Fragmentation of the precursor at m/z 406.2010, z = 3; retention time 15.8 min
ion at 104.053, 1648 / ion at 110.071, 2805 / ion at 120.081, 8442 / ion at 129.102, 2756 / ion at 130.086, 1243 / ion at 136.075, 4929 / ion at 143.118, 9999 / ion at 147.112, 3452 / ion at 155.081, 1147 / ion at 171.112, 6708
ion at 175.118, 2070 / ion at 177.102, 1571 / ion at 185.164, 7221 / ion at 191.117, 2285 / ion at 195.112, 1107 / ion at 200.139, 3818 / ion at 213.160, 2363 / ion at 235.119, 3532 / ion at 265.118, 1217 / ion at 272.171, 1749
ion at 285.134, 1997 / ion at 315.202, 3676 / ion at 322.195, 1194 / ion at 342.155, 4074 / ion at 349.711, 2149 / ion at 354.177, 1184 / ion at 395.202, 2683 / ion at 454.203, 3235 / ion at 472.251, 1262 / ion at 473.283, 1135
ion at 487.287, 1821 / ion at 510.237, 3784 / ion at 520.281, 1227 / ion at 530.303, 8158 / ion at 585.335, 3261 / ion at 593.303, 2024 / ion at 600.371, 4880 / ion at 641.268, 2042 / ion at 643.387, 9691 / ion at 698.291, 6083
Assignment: HFGPAPGVPHSN
Probability: 0.70
Fragment annotation:
| m/z | ion |
|---|---|
| 454.203 | y4+ |
| 354.177 | y7++ |
| 285.134 | b2+ |
| 342.155 | b3+ |
| 110.071 | imm. H |
| 120.081 | imm. F |

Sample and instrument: Species sampled: Arabidopsis thaliana. Conditions of this sample: material: anthers; time: flower stage 12-15; genotype: QQS overexpression (35S:QQS-GFP); extract: anti-GFP immunoprecipitation. Digested with trypsin. Fragmentation: HCD; instrument: LTQ.